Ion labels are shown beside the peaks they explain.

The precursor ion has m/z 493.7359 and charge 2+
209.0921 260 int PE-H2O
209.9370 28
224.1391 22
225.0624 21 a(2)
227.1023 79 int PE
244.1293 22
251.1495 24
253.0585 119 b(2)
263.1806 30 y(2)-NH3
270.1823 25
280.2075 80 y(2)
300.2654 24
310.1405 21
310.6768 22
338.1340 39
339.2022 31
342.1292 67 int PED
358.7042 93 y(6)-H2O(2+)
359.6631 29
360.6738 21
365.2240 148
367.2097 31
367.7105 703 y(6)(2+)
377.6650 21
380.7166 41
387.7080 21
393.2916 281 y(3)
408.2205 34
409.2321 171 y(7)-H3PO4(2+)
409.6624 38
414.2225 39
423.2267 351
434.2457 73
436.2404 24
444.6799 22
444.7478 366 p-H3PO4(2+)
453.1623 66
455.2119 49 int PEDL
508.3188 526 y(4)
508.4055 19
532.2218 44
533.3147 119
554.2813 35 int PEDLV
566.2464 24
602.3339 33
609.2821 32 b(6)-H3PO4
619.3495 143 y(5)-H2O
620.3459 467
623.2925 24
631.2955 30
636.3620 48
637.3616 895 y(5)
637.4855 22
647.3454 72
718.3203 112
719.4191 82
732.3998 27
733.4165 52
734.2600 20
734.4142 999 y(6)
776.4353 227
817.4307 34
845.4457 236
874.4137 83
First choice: AT(ph)PEDLVR(+6)
Certainty: 0.99
Formula: C32[13C]6H66N11O17P
Theoretical neutral mass: 985.4577 Da
Cleavages seen: 5 of 7
Taxon: Homo sapiens

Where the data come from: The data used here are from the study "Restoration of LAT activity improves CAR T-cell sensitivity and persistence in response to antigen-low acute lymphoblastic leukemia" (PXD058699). Biological source: Homo sapiens. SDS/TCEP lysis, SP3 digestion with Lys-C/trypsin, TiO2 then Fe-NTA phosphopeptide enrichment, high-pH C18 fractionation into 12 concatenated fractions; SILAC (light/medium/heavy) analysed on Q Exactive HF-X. Sample details: strain: Jurkat (CD22BBz CAR clone) co-incubated with NALM6; material: cells; time: 15 min co-incubation; extract: phosphopeptides (TiO2 and Fe-NTA enrichment); fraction: high pH fraction 5. The proteins had been digested by trypsin. The mass spectrometer used was Q Exactive HF-X, with HCD as the fragmentation method.